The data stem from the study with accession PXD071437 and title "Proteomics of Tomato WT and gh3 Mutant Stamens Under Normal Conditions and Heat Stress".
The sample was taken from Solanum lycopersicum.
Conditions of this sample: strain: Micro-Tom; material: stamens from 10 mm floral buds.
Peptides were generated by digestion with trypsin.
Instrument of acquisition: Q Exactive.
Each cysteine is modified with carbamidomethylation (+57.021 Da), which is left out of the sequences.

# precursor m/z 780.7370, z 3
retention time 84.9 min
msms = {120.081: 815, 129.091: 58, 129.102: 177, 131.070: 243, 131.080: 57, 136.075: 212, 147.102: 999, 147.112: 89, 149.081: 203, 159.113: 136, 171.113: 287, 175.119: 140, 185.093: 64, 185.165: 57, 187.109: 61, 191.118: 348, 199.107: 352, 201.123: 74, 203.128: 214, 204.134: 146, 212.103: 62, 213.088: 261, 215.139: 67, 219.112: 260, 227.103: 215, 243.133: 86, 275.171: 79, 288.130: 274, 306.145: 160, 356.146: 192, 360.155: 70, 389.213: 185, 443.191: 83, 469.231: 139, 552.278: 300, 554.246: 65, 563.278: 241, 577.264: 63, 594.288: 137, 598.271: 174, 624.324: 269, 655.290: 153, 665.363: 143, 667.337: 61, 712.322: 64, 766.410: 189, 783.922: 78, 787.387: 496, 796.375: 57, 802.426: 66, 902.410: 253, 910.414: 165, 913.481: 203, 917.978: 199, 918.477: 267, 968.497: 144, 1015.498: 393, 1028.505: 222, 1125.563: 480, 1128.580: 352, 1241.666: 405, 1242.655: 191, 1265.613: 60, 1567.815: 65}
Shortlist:
#1 AFSVTPNGPEVLILDYPSHQR (0.99)
Mods: none | Theoretical neutral mass: 2339.1910 Da | Mass error: -0.8 ppm | Matched intensity: 38% | Backbone bonds with an ion: 12 of 20 | Order not shown by the fragments: A1-F2, P6-G8, P9-V11, P17-Q20
Interpreted peaks: 175.119 -> y1, 624.324 -> y5, 787.387 -> y6, 902.410 -> y7, 1015.498 -> y8, 1128.580 -> y9, 1241.666 -> y10, 783.922 -> y13^2+, 917.978 -> y16^2+, 968.497 -> y17^2+, 219.112 -> b2, 306.145 -> b3, 191.118 -> a2, 594.288 -> PNGPEV internal, 120.081 -> imm(F), 136.075 -> imm(Y), 918.477 -> y16^2+ isotope